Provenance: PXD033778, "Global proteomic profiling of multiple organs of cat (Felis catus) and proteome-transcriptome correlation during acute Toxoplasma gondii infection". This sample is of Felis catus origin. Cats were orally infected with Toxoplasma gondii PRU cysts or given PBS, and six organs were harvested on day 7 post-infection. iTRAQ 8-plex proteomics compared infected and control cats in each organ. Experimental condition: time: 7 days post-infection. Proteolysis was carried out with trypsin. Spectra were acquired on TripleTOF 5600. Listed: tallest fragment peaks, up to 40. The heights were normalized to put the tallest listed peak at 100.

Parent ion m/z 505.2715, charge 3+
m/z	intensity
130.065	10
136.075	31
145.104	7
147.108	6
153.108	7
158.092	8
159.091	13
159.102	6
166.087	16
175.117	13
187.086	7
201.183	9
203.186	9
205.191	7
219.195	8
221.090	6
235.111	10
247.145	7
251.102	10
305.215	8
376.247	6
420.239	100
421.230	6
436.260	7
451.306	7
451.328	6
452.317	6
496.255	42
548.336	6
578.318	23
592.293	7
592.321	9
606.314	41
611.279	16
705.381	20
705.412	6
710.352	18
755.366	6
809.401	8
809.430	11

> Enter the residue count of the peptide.
It has 10 residues.

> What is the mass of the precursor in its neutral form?
The calculation (m/z − 1.00728) × 3 returns 1512.793 Da.

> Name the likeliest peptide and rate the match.
(itraq8)-DWVVVDYGTR [0.99]

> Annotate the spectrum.
136.075	immonium Y
158.092	y1-NH3
159.091	immonium W
175.117	y1
221.090	internal YG
420.239	b1
496.255	y4
578.318	a2
606.314	b2
611.279	y5
705.381	b3
710.352	y6
809.401	y7